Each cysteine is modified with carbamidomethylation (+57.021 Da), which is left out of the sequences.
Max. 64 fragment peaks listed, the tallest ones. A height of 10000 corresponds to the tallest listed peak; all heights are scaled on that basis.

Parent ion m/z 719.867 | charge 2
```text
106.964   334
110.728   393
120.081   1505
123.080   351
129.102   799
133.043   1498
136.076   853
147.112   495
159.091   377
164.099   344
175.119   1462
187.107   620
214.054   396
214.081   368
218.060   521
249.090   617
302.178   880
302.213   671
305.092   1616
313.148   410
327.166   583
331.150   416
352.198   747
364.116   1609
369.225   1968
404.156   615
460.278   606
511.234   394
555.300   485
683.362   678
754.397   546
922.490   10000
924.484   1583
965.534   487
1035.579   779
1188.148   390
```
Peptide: VSGCLPAAGAWPPR [high, 99%]
Molecular formula: C64H99N19O17S; Bond coverage: 8 of 13; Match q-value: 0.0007; From protein: malate dehydrogenase (PTTT1_LOCUS33336, A0A8J9SQU9); Protein's organism: Phaeodactylum tricornutum; Residues the ladder does not order: V1-S2, G3-C4, P6-A7, G9-A10
Fragment ions:
imm. C(cam) 133.043
imm. W 159.091
y1 175.119
b2 187.107
int GC 218.060
int SGC 305.092
y3-17 352.198
y3 369.225
b4 404.156
y4 555.300
y6 683.362
y7 754.397
y9 922.490
y10 1035.579

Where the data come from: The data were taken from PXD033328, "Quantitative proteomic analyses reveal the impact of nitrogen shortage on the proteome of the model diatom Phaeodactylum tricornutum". The sample was sourced from Phaeodactylum tricornutum. Sample conditions: strain: Pt1 CCMP2561; material: cells; time: 7 days. Digestion was done with trypsin. The mass spectrometer used was Q Exactive HF, with HCD as the fragmentation method.